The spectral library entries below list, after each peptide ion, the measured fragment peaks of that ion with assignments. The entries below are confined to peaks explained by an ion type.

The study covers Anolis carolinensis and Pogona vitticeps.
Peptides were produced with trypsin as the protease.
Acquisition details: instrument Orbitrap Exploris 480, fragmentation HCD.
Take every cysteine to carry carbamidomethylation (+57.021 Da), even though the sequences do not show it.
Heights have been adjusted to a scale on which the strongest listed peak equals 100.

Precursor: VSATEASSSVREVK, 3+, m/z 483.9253
129.103	30	y1-H2O
130.087	10	y1-NH3
131.082	18	SA-CO internal
145.098	19	AT-CO internal
147.113	32	y1
155.082	16	AT-H2O internal
159.078	26	SA internal
159.113	85	a2
169.098	35	b2-H2O
173.093	20	AT internal
187.109	61	b2
203.104	22	TE-CO internal
213.088	9	TE-H2O internal
231.098	29	TE internal
240.135	26	b3-H2O
242.115	13	SAT-H2O internal
246.183	26	y2
260.125	10	SAT internal
284.124	14	ATE-H2O internal
302.136	19	ATE internal
389.171	8	SATE internal
446.250	18	y8++
481.769	33	y9++
531.325	11	y4
537.283	28	y10-H2O++
546.289	49	y10++
596.816	72	y11++
623.328	16	y12-H2O++
630.395	7	y5
632.334	62	y12++
666.850	27	y13-H2O++
675.849	95	y13++
786.447	10	y7-H2O
804.462	46	y7
891.495	100	y8
945.496	10	y9-NH3
962.533	84	y9
1091.572	31	y10
1192.611	8	y11
1204.592	7	b12
Chance of being right: 99%

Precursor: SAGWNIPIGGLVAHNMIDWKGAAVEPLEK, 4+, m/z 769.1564
129.103	42	y1-H2O
131.082	31	a2
147.113	11	y1
159.077	20	b2
159.093	66	imm. W
183.150	47	IP-CO internal
200.140	31	NI-CO internal
211.145	20	IP internal
216.114	15	GW-CO internal
228.136	12	NI internal
244.109	29	GW internal
276.159	9	y2
301.131	17	WN internal
325.189	8	NIP internal
358.152	34	GWN internal
374.183	22	a4
402.181	8	b4
438.273	10	NIPI internal
443.244	7	WKGA internal
486.295	46	y4
499.195	19	b5-NH3
516.220	14	b5
521.307	9	y10++
537.343	8	PIGGLV internal
601.312	9	a6
611.291	9	b6-H2O
612.281	11	b6-NH3
614.343	27	y11++
629.305	22	b6
714.406	8	y6
745.724	16	y21+++
783.426	8	y22+++
785.445	13	y7
815.779	100	y23+++
853.474	9	y24+++
856.482	8	y8
857.455	7	b17-H2O++
913.503	64	y9
919.469	16	y16++
954.992	22	y17++
1004.527	14	y18++
1008.494	7	b19-NH3++
1041.601	11	y10
1118.095	35	y21++
1174.637	9	y22++
1223.157	36	y23++
1227.679	8	y11
Chance of being right: 99%

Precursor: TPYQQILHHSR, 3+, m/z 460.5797
110.072	57	imm. H
136.076	86	imm. Y
158.092	8	y1-NH3
171.114	41	a2
175.119	32	y1
181.098	25	b2-H2O
199.109	16	b2
200.108	9	y3++
233.129	57	PY-CO internal
261.125	9	PY internal
262.153	20	y2
268.641	18	y4++
292.130	15	YQ internal
325.185	9	y5++
381.724	8	y6++
389.183	11	PYQ internal
399.212	57	y3
420.187	15	YQQ internal
426.896	98	y10+++
436.750	22	y7-H2O++
437.243	30	y7-NH3++
445.751	15	y7++
454.909	9	prec-NH3+++
500.775	42	y8-H2O++
501.271	100	y8-NH3++
509.784	37	y8++
533.272	10	YQQI internal
536.271	83	y4
582.810	11	y9-NH3++
591.313	73	y9++
649.353	51	y5
762.442	36	y6
890.501	39	y7
Chance of being right: 99%

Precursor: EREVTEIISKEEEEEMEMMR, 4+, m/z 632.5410
175.119	28	y1
201.124	9	VT internal
216.135	14	SK internal
231.098	8	TE internal
233.096	7	EM-CO internal
241.083	8	EE-H2O internal
259.094	12	EE internal
261.091	9	EM internal
306.162	17	y2
349.144	8	y5++
363.674	7	b6-H2O++
437.201	46	y3
514.260	18	b4
548.231	10	y4-H2O
566.244	79	y4
597.303	21	b5-H2O
615.316	15	b5
657.848	6	b11++
697.283	64	y5
716.355	14	a6
722.381	7	b12++
726.349	11	b6-H2O
744.355	100	b6
770.305	8	y12-H2O++
779.308	19	y12++
786.895	11	b13++
826.320	24	y6
826.858	11	y13-H2O++
827.338	18	y13-NH3++
835.852	17	y13++
842.421	6	b14-H2O++
851.417	9	b14++
851.919	12	b14++ isotope
857.439	57	b7
915.939	12	b15++
942.526	8	a8
952.518	8	b8-H2O
955.372	8	y7
970.523	38	b8
1057.554	18	b9
1213.456	7	y9
1324.489	7	y10-H2O
1342.503	16	y10
Chance of being right: 99%